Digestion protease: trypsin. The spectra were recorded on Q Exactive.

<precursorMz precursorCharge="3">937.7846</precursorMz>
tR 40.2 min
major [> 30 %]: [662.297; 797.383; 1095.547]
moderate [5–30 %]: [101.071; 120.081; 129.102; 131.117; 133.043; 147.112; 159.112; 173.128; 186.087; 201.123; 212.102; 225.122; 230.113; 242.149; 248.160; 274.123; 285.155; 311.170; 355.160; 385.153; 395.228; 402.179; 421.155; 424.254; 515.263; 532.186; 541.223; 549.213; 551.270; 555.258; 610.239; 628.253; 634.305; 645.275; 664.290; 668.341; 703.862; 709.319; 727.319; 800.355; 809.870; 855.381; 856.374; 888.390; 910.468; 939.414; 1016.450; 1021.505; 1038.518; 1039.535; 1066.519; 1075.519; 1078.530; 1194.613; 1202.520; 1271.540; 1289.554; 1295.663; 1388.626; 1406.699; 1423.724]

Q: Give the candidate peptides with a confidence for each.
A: IQC(+57.02)LM(+15.99)PEQGESVQTVGQIELC(+57.02)FTK
Probability correct: 0.99

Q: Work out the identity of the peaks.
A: imm(Q) at 101.071, imm(F) at 120.081, y1-H2O at 129.102, imm(C(cam)) at 133.043, y1 at 147.112, int. TV-CO at 173.128, int. QG at 186.087, int. TV at 201.123, int. QT-H2O at 212.102, b2-NH3 at 225.122, int. QT at 230.113, b2 at 242.149, y2 at 248.160, int. C(+57.02)L at 274.123, int. VGQ at 285.155, int. PEQ at 355.160, b3-NH3 at 385.153, y3 at 395.228, b3 at 402.179, int. C(+57.02)LM(+15.99) at 421.155, b4 at 515.263, int. PEQGE at 541.223, int. QC(+57.02)LM(+15.99) at 549.213, y4 at 555.258, int. PEQGES at 628.253, a5 at 634.305, b5-NH3 at 645.275, b5 at 662.297, y5 at 668.341, y6 at 797.383, b7 at 888.390, y7 at 910.468, b8 at 1016.450, y8-NH3 at 1021.505, y8 at 1038.518, y19-H2O(2+) at 1066.519, y19(2+) at 1075.519, y9-NH3 at 1078.530, y9 at 1095.547, y10 at 1194.613, b10 at 1202.520, b11-H2O at 1271.540, b11 at 1289.554, y11 at 1295.663, b12 at 1388.626, y12-NH3 at 1406.699, y12 at 1423.724

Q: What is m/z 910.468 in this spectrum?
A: m/z 910.468 = y7; the last 7 residues (IELCFTK), charge 1+.

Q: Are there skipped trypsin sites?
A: None present.